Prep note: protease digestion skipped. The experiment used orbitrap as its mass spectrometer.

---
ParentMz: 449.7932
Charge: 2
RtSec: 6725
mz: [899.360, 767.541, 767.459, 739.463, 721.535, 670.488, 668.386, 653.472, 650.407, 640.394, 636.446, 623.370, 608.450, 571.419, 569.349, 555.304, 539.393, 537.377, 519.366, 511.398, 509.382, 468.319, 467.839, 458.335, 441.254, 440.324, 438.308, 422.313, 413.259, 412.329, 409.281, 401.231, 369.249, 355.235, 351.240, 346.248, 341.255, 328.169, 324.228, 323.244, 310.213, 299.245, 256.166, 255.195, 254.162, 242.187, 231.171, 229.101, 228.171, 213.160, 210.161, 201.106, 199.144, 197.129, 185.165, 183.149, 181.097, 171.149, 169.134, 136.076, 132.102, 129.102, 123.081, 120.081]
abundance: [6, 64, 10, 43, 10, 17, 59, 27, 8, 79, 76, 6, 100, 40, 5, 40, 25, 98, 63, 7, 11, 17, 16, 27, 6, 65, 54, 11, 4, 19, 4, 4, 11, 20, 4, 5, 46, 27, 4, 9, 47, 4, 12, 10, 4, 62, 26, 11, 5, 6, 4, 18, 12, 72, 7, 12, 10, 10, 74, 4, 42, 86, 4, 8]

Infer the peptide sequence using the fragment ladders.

Given a precursor m/z of 449.7932 and a charge of 2+, the neutral mass equals 897.572 Da.

The y series is read from the C-terminus and starts from water plus a proton (19.018):
y1 132.102: +113.084 = L/I
y2 231.171: +99.069 = V
y4 458.335: +227.164 = a gap, perhaps K + V
y5 571.419: +113.084 = L/I
y6 670.488: +99.069 = V
y7 767.541: +97.053 = P
Interval from the last y ion to the full peptide (MH+): 131.04 = M

b series, reading in from the N-terminus, initial value a proton (1.007):
b2 229.101: +228.094 = a gap, perhaps D + L/I, or E + V, or M + P, or N + N
b3 328.169: +99.068 = V
b4 441.254: +113.085 = L/I
b5 569.349: +128.095 = K
The last b ion falls 311.22 short of MH+ minus water, which corresponds to an unread stretch

The complement of y 231.171 lies 99.07 from b 569.349: V

Peptide match MPVLKVVL; calc. mass 897.572 Da. The mass differences alone cannot distinguish L from I.

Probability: 99%
Marked peaks:
y4-H2O	440.324
y7	767.541
y1	132.102
y5	571.419
y4	458.335
b3	328.169
y2	231.171
a2	201.106
y6	670.488
b2	229.101
b6-H2O	650.407
b4	441.254
y2-H2O	213.160
b5	569.349
a4	413.259